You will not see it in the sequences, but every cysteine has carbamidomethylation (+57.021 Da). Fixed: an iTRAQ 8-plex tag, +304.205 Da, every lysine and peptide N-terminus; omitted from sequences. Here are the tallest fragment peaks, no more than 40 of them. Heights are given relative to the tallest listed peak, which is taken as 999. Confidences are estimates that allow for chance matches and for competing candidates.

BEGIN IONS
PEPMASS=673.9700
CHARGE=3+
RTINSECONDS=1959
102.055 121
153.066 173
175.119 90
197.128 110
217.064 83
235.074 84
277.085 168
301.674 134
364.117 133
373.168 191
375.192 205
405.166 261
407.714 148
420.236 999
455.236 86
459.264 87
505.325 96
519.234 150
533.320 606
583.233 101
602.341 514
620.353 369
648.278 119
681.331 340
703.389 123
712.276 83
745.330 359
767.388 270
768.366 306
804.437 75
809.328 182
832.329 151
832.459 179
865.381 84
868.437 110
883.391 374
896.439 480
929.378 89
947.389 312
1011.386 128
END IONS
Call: DISM[Oxidation]EIDSPENM[Dioxidation]MR
Probability correct: 0.45
Competing matches: DISM[Oxidation]EIDSPENMM[Dioxidation]R (prob. 0.45)
The doubt is over which residue is modified.
Precursor neutral mass: 2018.888 Da
Matched peaks for the first candidate:
102.055 Imm-E
175.119 y1
217.064 internal SM[Oxidation]-H2O
235.074 internal SM[Oxidation]
277.085 internal M[Oxidation]E
364.117 internal SM[Oxidation]E
405.166 y6²⁺
420.236 b1
505.325 a2
533.320 b2
583.233 y4
602.341 b3-H2O
620.353 b3
703.389 b4-CH4SO
712.276 y5
767.388 b4
809.328 y6
868.437 a5
896.439 b5
1011.386 y8

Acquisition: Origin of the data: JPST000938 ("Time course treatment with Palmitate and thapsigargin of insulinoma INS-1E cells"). Species of origin: Rattus rattus. Conditions of this sample: material: INS-1E insulinoma cells; strain: INS-1E. Peptides were generated by digestion with trypsin. The fragmentation method was HCD, and the measurements were made on LTQ Orbitrap Velos.